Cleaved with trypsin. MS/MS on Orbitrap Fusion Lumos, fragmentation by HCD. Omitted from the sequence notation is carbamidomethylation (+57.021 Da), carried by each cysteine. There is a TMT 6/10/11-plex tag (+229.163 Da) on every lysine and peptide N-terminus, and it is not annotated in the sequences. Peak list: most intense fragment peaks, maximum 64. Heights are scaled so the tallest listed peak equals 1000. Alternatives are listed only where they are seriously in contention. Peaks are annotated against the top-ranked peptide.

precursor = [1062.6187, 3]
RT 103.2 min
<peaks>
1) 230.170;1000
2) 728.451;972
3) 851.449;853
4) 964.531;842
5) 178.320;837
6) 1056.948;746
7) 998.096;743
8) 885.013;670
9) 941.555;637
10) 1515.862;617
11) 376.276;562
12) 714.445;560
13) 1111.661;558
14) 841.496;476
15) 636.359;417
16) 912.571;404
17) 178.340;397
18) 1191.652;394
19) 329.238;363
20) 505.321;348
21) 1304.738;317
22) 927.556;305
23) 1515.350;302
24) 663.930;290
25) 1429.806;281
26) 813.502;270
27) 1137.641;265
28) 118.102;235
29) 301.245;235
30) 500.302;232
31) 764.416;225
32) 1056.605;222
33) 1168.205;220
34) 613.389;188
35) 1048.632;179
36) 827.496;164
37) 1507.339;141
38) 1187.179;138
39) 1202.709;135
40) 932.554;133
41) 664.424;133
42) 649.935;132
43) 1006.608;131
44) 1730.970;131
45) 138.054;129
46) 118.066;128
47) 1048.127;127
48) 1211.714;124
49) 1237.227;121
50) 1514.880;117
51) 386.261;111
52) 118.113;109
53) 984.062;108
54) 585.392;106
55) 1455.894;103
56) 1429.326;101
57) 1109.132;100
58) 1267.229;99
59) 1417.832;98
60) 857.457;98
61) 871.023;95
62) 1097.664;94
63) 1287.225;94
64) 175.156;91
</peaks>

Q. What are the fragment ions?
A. y1 376.276; y2 505.321; y3 636.359; y4 764.416; y5 851.449; y6 964.531; y8 1191.652; y9 1304.738; y10 1417.832; y13 1730.970; y15^2 1109.132; y16^2 1137.641; y17^2 1187.179; y19^2 1287.225; y22^2 1429.326; b1 329.238; b2 386.261; b3 500.302; b4 613.389; b6 813.502; b7 912.571; b9^2 663.930; b10 1455.894; b10^2 728.451; b12^2 841.496; b13^2 885.013; b14^2 941.555; b15^2 998.096; b17^2 1111.661; b18^2 1168.205; b19^2 1211.714; y13-NH3^2 857.457; b14-H2O^2 932.554; b19-H2O^2 1202.709; b20-NH3^2 1267.229; a1 301.245; a4 585.392; parent-H2O^3 1056.605; parent-NH3^3 1056.948; cleaved tag 230.170

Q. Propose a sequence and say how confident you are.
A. VGNLTVVGKEPESILQVLSQMEK, probability 99%

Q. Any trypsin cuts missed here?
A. 1 missed: after K9.

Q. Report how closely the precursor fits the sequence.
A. -0.2 ppm, based on a calculated m/z of 1062.6189.

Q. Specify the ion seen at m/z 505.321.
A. m/z 505.321 = y2; the last 2 residues (EK), charge 1+.

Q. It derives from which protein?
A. Aspartate aminotransferase, cytoplasmic (GOT1, P17174), residues 268 to 290.